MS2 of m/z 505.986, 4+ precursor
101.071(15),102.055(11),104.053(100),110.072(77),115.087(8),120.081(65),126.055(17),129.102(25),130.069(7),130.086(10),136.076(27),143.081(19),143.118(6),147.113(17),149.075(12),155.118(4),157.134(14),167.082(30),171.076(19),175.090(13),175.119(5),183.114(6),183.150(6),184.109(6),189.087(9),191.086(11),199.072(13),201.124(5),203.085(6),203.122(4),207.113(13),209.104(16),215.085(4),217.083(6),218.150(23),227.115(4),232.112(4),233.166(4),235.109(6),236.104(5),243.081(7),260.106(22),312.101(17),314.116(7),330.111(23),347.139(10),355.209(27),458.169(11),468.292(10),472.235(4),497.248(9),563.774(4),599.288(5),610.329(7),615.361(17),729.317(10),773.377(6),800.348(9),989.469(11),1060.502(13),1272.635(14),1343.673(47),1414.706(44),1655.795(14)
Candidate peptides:
  ESMQMAAEREGADFLHAK: confident, 99%
Theoretical neutral mass: 2019.9142 Da | Intensity explained: 69% | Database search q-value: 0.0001 | From protein: tRNA dimethylallyltransferase (miaA, O31795) | Species: Bacillus subtilis | Measured neutral mass: 2019.915 Da | Order not fixed by the main ion series: E1-S2, M3-Q4, E8-D13
Fragment ions:
imm. Q: 101.071
a1: 102.055
imm. M: 104.053
imm. H: 110.072
internal AA-CO: 115.087
imm. F: 120.081
y1-H2O: 129.102
y1-NH3: 130.086
internal AA: 143.081
y1: 147.113
internal MA-CO: 175.090
a2: 189.087
b2-H2O: 199.072
y2-NH3: 201.124
internal MA: 203.085
internal HA: 209.104
b2: 217.083
y2: 218.150
internal MQ-CO: 232.112
internal MQ: 260.106
b3-H2O: 330.111
internal SMQ: 347.139
y3: 355.209
b4-H2O: 458.169
y4: 468.292
y5: 615.361
y14 2+: 773.377
y11: 1272.635
y12: 1343.673
y13: 1414.706
y15-H2O: 1655.795

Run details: organism=Bacillus subtilis subsp. subtilis str. 168. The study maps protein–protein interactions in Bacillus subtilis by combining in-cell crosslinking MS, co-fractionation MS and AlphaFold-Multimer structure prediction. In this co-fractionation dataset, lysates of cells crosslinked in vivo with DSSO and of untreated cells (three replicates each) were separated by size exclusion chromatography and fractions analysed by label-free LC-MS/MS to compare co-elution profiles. Sample details: strain: 168. Digest: trypsin. Acquired on Q Exactive.